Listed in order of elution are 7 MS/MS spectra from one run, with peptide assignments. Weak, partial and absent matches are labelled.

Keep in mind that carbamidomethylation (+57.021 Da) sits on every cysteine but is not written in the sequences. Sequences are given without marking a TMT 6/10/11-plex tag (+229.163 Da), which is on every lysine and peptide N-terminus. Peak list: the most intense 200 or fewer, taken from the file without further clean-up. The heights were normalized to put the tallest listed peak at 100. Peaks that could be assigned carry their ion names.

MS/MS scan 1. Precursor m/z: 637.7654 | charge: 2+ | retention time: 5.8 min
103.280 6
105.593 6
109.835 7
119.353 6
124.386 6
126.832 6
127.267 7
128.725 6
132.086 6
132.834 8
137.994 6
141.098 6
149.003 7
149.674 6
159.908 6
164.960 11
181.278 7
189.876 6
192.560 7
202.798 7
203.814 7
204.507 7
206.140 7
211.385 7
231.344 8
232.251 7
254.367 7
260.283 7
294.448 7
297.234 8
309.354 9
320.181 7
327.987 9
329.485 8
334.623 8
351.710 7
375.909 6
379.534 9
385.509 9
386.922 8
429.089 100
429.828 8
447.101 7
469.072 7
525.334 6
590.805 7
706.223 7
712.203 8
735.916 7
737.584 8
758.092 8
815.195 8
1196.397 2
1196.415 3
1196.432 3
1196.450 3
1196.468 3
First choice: no reliable match

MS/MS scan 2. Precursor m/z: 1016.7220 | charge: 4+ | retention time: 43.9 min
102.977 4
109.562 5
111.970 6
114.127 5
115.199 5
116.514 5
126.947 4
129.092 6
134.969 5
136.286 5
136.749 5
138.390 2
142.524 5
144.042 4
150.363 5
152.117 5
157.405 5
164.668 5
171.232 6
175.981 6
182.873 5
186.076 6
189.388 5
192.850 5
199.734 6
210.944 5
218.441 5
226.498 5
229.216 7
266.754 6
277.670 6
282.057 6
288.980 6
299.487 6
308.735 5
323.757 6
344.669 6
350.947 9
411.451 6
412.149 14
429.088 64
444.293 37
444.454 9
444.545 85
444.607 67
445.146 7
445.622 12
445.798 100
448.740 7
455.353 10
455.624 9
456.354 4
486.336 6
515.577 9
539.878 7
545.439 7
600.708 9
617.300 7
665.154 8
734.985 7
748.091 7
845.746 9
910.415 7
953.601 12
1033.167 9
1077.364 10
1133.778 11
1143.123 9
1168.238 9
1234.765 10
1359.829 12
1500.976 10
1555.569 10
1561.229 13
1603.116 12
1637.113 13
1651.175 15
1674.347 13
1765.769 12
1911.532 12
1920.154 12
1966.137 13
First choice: no reliable match

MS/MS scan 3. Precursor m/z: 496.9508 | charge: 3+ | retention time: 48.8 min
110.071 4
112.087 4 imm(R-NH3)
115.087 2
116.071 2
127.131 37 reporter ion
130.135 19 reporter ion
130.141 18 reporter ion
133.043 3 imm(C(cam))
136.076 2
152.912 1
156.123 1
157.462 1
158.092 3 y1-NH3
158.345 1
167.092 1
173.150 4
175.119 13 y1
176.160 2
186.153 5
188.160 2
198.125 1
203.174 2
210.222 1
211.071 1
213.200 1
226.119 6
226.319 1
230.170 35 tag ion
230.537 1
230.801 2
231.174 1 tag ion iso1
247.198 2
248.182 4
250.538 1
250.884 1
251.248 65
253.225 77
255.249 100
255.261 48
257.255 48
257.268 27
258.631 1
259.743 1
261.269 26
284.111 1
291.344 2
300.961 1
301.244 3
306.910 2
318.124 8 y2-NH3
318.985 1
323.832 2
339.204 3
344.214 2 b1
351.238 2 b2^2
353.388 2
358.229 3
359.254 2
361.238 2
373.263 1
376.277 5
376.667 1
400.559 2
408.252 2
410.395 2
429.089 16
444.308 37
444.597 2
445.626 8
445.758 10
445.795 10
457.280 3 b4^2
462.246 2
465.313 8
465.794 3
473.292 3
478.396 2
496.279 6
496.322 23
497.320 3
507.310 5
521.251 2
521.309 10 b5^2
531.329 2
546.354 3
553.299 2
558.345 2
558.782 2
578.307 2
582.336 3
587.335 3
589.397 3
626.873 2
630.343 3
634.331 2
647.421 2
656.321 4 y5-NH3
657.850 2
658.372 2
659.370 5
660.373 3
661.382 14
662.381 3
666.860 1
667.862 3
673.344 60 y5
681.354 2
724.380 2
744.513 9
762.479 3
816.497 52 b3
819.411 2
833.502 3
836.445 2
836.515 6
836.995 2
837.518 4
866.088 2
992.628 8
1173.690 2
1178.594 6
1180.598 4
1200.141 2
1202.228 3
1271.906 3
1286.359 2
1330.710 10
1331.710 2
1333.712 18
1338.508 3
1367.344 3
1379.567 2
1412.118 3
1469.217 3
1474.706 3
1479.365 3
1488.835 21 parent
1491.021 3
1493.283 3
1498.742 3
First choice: NKDPQLCR - 0.80

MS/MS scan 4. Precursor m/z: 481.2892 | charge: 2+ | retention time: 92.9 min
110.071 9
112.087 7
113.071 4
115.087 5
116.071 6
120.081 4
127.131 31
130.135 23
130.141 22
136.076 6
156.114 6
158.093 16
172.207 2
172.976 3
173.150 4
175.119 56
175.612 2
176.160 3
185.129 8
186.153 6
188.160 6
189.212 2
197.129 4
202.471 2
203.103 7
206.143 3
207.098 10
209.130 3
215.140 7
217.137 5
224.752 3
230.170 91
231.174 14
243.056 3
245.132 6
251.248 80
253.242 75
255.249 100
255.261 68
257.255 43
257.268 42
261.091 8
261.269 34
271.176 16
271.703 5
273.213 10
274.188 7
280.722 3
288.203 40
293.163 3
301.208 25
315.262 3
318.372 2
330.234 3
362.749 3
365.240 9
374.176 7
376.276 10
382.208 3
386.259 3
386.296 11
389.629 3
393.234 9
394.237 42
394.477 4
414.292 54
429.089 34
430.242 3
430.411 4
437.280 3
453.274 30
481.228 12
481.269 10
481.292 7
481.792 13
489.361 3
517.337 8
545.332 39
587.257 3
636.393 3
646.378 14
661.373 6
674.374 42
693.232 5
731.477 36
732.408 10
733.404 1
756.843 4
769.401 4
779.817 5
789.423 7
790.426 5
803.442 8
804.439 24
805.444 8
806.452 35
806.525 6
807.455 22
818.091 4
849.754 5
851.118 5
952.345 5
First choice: unassigned

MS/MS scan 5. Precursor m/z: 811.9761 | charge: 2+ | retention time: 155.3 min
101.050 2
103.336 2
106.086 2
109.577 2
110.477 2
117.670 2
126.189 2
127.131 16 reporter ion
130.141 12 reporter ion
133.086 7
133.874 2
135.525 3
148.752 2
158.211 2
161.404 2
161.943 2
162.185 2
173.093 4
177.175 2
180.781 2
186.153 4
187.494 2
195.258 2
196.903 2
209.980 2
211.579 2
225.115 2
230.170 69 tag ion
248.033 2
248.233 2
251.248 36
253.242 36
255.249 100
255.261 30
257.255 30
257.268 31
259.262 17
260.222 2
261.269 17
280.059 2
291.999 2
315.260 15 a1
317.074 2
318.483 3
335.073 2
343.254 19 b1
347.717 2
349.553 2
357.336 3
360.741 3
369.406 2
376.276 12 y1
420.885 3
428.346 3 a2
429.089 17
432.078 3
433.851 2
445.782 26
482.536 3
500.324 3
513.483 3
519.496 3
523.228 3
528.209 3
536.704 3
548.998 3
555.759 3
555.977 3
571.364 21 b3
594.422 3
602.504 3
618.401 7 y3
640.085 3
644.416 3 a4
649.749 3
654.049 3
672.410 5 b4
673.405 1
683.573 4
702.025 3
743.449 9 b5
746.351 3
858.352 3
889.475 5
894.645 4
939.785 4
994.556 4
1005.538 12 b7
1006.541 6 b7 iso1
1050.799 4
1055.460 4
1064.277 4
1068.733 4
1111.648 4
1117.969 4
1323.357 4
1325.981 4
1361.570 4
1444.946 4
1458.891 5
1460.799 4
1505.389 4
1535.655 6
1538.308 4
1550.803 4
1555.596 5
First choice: LLDTAFDLEK - 0.55

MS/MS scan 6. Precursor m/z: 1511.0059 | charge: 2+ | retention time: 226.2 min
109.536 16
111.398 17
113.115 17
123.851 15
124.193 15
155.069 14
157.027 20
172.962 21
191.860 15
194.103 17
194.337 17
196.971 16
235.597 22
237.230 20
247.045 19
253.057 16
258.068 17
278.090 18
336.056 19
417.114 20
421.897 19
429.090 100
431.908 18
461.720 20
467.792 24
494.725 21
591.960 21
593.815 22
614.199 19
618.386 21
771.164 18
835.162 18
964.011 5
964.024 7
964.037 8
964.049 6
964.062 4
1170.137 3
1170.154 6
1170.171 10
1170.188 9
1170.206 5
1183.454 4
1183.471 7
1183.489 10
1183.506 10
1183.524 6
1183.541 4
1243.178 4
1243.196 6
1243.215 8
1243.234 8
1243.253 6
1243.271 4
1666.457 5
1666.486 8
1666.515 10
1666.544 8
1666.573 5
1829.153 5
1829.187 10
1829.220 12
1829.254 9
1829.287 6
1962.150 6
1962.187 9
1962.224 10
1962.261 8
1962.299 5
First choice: no reliable match

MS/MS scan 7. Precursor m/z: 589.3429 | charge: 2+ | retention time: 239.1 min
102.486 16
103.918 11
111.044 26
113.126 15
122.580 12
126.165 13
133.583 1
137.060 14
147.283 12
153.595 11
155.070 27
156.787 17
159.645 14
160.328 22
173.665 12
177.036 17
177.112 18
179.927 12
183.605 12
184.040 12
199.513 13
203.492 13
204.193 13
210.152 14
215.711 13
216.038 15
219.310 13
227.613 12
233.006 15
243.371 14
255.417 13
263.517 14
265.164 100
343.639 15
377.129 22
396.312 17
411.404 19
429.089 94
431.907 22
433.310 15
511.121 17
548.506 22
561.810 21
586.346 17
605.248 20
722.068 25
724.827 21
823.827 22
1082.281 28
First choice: no reliable match

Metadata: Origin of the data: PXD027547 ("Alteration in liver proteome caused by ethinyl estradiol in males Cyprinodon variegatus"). Species: Cyprinodon variegatus. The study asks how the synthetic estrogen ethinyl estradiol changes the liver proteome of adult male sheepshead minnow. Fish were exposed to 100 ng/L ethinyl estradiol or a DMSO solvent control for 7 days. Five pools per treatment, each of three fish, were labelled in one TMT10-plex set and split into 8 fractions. Recorded for this sample: run type: fraction series; material: liver; sex: male; TMT mix: 5 ethinyl estradiol 100 ng/L pools and 5 solvent control (DMSO) pools; time: 7 days exposure. Protease: trypsin. Which instrument? LTQ Orbitrap Elite.